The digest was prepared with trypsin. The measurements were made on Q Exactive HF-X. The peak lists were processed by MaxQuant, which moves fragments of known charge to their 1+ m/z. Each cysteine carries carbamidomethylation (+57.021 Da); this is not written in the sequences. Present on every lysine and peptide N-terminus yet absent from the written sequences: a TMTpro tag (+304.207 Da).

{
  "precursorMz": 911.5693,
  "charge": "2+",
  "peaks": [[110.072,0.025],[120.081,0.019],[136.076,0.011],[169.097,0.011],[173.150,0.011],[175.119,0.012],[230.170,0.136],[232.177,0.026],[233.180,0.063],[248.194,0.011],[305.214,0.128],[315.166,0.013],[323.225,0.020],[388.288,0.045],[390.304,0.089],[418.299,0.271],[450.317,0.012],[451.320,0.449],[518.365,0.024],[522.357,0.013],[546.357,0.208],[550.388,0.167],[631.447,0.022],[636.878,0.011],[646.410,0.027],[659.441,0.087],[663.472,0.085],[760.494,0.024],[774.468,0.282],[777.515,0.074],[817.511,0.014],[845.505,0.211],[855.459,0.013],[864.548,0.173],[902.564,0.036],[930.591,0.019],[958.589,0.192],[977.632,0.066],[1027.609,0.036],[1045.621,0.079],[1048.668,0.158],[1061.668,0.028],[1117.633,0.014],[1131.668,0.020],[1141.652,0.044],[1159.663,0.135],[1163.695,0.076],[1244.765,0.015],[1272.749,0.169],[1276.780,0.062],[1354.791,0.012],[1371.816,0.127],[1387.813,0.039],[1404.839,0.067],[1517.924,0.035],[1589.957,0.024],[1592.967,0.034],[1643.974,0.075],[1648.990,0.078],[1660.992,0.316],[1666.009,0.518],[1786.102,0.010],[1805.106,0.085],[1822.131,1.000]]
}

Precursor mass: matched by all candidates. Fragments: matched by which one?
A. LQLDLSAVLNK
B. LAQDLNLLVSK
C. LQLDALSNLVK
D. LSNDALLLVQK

Option C.

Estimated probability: 99%
Explained peaks: tag ion 305.21, internal-LSN 315.17, a1 390.30, b1 418.30, y1 451.32, a2 518.37, b2 546.36, y2 550.39, a3 631.45, b3 659.44, y3 663.47, y4-NH3 760.49, b4 774.47, y4 777.52, a5 817.51, b5 845.51, y5 864.55, prec-H2O^2+ 902.56, a6 930.59, b6 958.59, y6 977.63, b7-H2O 1027.61, b7 1045.62, y7 1048.67, a8 1131.67, b8-H2O 1141.65, b8 1159.66, y8 1163.70, b9 1272.75, y9 1276.78, b10-NH3 1354.79, b10 1371.82, y10-NH3 1387.81, y10 1404.84, prec 1822.13